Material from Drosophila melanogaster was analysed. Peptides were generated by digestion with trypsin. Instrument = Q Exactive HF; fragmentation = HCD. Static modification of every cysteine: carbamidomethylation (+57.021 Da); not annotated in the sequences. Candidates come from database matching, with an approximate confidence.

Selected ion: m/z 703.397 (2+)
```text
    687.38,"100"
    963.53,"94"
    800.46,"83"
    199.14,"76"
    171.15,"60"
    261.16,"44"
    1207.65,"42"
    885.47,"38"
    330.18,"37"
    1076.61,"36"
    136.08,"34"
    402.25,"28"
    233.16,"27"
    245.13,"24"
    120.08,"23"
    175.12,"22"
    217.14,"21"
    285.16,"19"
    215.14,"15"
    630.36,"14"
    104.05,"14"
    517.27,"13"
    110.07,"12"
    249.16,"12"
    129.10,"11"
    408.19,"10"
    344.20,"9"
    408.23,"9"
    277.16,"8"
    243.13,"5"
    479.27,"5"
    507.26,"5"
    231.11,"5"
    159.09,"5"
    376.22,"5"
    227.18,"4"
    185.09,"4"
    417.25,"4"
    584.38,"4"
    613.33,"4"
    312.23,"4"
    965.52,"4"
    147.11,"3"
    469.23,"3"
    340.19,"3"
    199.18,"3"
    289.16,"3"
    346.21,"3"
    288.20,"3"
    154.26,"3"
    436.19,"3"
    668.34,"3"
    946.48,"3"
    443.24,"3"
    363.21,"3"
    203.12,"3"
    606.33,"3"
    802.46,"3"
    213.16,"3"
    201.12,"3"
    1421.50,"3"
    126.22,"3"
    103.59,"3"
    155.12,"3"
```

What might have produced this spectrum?
VVMLYLGLDNIR (almost certain)

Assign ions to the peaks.
175.12 (y1), 288.20 (y2), 402.25 (y3), 517.27 (y4), 630.36 (y5), 687.38 (y6), 800.46 (y7), 963.53 (y8), 1076.61 (y9), 1207.65 (y10), 199.14 (b2), 330.18 (b3), 606.33 (b5), 613.33 (y5-NH3), 171.15 (a2), 203.12 (int(VM-CO)), 217.14 (int(ML-CO)), 231.11 (int(VM)), 245.13 (int(ML)), 249.16 (int(LY-CO)), 277.16 (int(LY)), 344.20 (int(VML)), 507.26 (int(VMLY)), 104.05 (immonium M), 136.08 (immonium Y)